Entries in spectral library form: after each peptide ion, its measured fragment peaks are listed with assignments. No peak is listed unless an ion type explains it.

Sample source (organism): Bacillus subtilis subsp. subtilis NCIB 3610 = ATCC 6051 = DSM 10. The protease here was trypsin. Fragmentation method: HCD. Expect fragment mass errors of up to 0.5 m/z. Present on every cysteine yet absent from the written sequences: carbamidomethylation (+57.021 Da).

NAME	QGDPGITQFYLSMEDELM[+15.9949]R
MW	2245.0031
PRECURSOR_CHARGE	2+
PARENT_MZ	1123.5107
mz:283.1, h:31, assignment:b3-H2O
mz:301.2, h:49, assignment:b3
mz:381.0, h:20, assignment:b4-NH3
mz:438.0, h:100, assignment:b5-NH3
mz:564.2, h:26, assignment:y4
mz:568.1, h:89, assignment:b6
mz:569.1, h:36, assignment:b6 13C
mz:652.2, h:24, assignment:b7-NH3
mz:679.2, h:20, assignment:y5
mz:808.3, h:42, assignment:y6
mz:809.2, h:25, assignment:y6 13C
mz:921.3, h:20, assignment:y7-H2O
mz:944.3, h:21, assignment:b9
mz:973.9, h:83, assignment:y16(2+)
mz:1026.4, h:69, assignment:y8
mz:1027.3, h:50, assignment:y8 13C
mz:1107.4, h:21, assignment:b10
mz:1139.4, h:37, assignment:y9
Confidence in the match: 0.98

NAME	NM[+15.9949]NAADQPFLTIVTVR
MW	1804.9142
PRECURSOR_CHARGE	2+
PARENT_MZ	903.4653
mz:244.1, h:42, assignment:b2-H2O
mz:262.1, h:42, assignment:b2
mz:375.3, h:32, assignment:y3
mz:376.1, h:33, assignment:b3
mz:430.0, h:24, assignment:b4-NH3
mz:447.1, h:32, assignment:b4
mz:474.3, h:22, assignment:y4
mz:501.1, h:18, assignment:b5-NH3
mz:688.3, h:27, assignment:y6
mz:1045.7, h:100, assignment:y9
mz:1046.8, h:25, assignment:y9 13C
mz:1173.6, h:44, assignment:y10
Confidence in the match: 0.99

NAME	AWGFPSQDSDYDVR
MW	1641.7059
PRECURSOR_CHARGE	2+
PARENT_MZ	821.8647
mz:230.1, h:28, assignment:a2
mz:258.1, h:51, assignment:b2
mz:274.2, h:66, assignment:y2
mz:315.1, h:56, assignment:b3
mz:389.1, h:6, assignment:y3
mz:434.2, h:15, assignment:a4
mz:462.1, h:9, assignment:b4
mz:552.2, h:17, assignment:y4
mz:591.3, h:33, assignment:y10(2+)
mz:646.4, h:5, assignment:b6
mz:664.8, h:8, assignment:y11(2+)
mz:667.3, h:6, assignment:y5
mz:754.2, h:18, assignment:y6
mz:869.3, h:16, assignment:y7
mz:997.3, h:7, assignment:y8
mz:1084.4, h:16, assignment:y9
mz:1085.5, h:7, assignment:y9 13C
mz:1181.5, h:100, assignment:y10
mz:1182.5, h:28, assignment:y10 13C
Confidence in the match: 0.99

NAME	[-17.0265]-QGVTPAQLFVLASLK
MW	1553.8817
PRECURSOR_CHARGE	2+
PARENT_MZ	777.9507
mz:240.1, h:23, assignment:a3
mz:268.2, h:17, assignment:b3
mz:341.2, h:11, assignment:a4
mz:347.2, h:13, assignment:y3
mz:351.2, h:20, assignment:b4-H2O
mz:369.2, h:49, assignment:b4
mz:370.1, h:7, assignment:b4 13C
mz:418.2, h:19, assignment:y4
mz:448.1, h:10, assignment:b5-H2O
mz:466.3, h:14, assignment:b5
mz:531.3, h:24, assignment:y5
mz:537.1, h:10, assignment:b6
mz:594.0, h:100, assignment:y11(2+)
mz:630.3, h:25, assignment:y6
mz:631.3, h:8, assignment:y6 13C
mz:647.3, h:8, assignment:b7-H2O
mz:665.1, h:13, assignment:b7
mz:761.2, h:10, assignment:b8-NH3
mz:890.4, h:36, assignment:y8
mz:891.4, h:16, assignment:y8 13C
mz:1018.6, h:31, assignment:y9
mz:1019.5, h:12, assignment:y9 13C
mz:1089.6, h:14, assignment:y10
mz:1090.7, h:9, assignment:y10 13C
mz:1186.7, h:63, assignment:y11
mz:1187.8, h:31, assignment:y11 13C
Confidence in the match: 0.99

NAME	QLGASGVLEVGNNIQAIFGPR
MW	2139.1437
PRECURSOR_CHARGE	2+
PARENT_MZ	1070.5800
mz:214.2, h:24, assignment:a2
mz:242.2, h:33, assignment:b2
mz:255.1, h:19, assignment:y2-NH3
mz:272.1, h:32, assignment:y2
mz:282.0, h:17, assignment:b3-NH3
mz:299.1, h:19, assignment:b3
mz:329.1, h:34, assignment:y3
mz:353.2, h:60, assignment:b4-NH3
mz:370.1, h:17, assignment:b4
mz:440.1, h:34, assignment:b5-NH3
mz:476.2, h:60, assignment:y4
mz:497.2, h:31, assignment:b6-NH3
mz:514.1, h:23, assignment:b6
mz:589.2, h:21, assignment:y5
mz:596.3, h:56, assignment:b7-NH3
mz:597.3, h:22, assignment:b7-NH3 13C
mz:613.2, h:19, assignment:b7
mz:660.3, h:28, assignment:y6
mz:708.3, h:18, assignment:b8-H2O
mz:709.3, h:20, assignment:b8-NH3
mz:901.3, h:23, assignment:y8
mz:1129.5, h:20, assignment:y10
mz:1186.6, h:100, assignment:y11
Confidence in the match: 0.99

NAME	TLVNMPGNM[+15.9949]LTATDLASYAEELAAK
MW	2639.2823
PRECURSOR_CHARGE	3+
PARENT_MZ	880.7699
mz:215.2, h:90, assignment:b2
mz:218.1, h:39, assignment:y2
mz:289.3, h:36, assignment:y3
mz:314.1, h:65, assignment:b3
mz:428.2, h:48, assignment:b4
mz:542.2, h:58, assignment:b5-NH3
mz:559.2, h:99, assignment:b5
mz:630.3, h:62, assignment:b12(2+)
mz:660.3, h:40, assignment:y6
mz:731.3, h:71, assignment:y7
mz:894.4, h:48, assignment:y8
mz:981.4, h:100, assignment:y9
mz:982.5, h:65, assignment:y9 13C
mz:1041.5, h:37, assignment:y20(2+)
mz:1052.4, h:61, assignment:y10
mz:1055.5, h:49, assignment:b20(2+)
mz:1087.6, h:37, assignment:b10
Confidence in the match: 0.98